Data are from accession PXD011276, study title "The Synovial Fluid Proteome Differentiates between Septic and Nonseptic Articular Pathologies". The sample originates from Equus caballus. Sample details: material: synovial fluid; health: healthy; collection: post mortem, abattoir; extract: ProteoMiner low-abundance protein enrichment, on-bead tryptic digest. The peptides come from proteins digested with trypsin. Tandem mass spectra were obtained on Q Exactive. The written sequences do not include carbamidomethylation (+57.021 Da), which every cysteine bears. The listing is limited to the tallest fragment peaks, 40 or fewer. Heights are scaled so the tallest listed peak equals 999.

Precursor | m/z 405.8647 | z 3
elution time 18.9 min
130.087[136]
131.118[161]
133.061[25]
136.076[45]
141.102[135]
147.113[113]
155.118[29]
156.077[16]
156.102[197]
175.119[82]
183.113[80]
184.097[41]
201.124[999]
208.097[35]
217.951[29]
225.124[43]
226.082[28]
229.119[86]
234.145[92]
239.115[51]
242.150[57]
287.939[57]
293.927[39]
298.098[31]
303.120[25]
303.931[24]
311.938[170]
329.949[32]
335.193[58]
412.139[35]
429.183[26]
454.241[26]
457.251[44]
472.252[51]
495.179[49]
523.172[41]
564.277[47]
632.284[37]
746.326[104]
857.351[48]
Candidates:
1. DILQNCHTSK [99%]
Molecular formula: C49H82N16O18S
Calculated mass: 1214.5714 Da
Cleavages seen: 7 of 9
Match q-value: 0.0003
Observed mass: 1214.572 Da
Residues the ladder does not order: D1-I2, L3-Q4
Peak annotations:
y1+ +K: 147.113
y2+ +S: 234.145
y3+ +T: 335.193
y4+ +H: 472.252
y5+ +C: 632.284
y6+ +N: 746.326
b2+ +DI: 229.119
y1-NH3+: 130.087
y4-H2O+: 454.241
y7-NH3+: 857.351
y7-NH3++: 429.183
a2+: 201.124
int(HT): 239.115
int(LQ): 242.150
int(CH): 298.098
int(NCH): 412.139